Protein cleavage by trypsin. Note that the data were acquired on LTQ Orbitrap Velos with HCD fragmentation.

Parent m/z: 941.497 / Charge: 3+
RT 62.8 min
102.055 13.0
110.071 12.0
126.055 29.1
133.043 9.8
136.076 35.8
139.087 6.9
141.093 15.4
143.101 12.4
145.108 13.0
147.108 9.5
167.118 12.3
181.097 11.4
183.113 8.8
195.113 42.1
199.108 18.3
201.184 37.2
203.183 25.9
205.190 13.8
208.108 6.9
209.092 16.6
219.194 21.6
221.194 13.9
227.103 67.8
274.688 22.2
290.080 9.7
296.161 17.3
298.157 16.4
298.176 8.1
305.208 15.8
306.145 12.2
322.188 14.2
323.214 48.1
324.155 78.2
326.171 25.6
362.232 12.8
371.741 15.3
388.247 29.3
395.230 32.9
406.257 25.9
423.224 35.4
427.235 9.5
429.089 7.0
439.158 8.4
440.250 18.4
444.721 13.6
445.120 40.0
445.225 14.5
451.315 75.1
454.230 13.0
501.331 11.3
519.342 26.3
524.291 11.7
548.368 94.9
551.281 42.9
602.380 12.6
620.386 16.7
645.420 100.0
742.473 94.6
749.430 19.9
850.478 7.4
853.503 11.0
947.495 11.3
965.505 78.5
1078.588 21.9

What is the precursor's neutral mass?
In daltons, 2821.469, from (m/z − 1.00728) × 3.

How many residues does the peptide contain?
19 residues.

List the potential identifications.
1. (itraq8)-TLTETDLYC(cam)EPPEVQPPPK(itraq8)	0.99

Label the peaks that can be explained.
y1	451.315
y2	548.368
y2^2+	274.688
y3	645.420
y3^2+	323.214
y4	742.473
y4^2+	371.741
b1	406.257
b2	519.342
b3	620.386
b4	749.430
b5	850.478
b6	965.505
b7	1078.588
y5-17	853.503
b2-18	501.331
b3-18	602.380
b6-18	947.495
internal PP-28	167.118
internal PP	195.113
internal EP-28	199.108
internal EP-18	209.092
internal EP	227.103
internal C(cam)E	290.080
internal EPP-18	306.145
internal EPP	324.155
internal PEV	326.171
internal PPEV	423.224
internal LTET	445.225
internal PEVQ	454.230
internal PPEVQ	551.281
imm(E)	102.055
imm(C(cam))	133.043
imm(Y)	136.076
whole tag	305.208

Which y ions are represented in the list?
y1, y2, y3 and y4.